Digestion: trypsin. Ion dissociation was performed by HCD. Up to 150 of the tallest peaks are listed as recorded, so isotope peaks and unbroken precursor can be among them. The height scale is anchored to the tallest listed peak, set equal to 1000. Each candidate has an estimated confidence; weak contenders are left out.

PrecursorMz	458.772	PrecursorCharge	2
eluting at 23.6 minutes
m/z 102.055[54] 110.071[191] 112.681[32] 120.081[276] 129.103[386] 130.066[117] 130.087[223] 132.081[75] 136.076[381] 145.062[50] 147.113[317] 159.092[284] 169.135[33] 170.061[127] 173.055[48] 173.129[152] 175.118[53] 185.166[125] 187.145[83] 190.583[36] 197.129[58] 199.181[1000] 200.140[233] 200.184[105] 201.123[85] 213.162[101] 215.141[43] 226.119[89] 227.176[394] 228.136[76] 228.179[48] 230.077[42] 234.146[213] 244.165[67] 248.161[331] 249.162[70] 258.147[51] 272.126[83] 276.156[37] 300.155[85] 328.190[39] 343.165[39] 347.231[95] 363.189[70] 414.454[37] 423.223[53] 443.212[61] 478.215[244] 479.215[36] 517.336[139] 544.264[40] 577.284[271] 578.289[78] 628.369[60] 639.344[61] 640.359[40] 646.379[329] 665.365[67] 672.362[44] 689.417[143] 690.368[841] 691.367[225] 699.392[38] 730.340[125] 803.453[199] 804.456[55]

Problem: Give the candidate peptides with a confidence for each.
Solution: IIIVDDTK
Assignment confidence: 0.99
Could also be: -

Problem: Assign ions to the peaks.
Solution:
129.103	y1-18
130.087	y1-17
147.113	y1
185.166	internal IV-28
199.181	a2
200.184	a2 isotope
213.162	internal IV
227.176	b2
228.179	b2 isotope
248.161	y2
249.162	y2 isotope
328.190	internal IVD
363.189	y3
443.212	internal IVDD
478.215	y4
479.215	y4 isotope
577.284	y5
578.289	y5 isotope
672.362	y6-18
690.368	y6
691.367	y6 isotope
803.453	y7
804.456	y7 isotope

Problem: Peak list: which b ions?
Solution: b2.

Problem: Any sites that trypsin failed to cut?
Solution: No missed sites.

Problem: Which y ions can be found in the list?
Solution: y1, y2, y3, y4, y5, y6 and y7.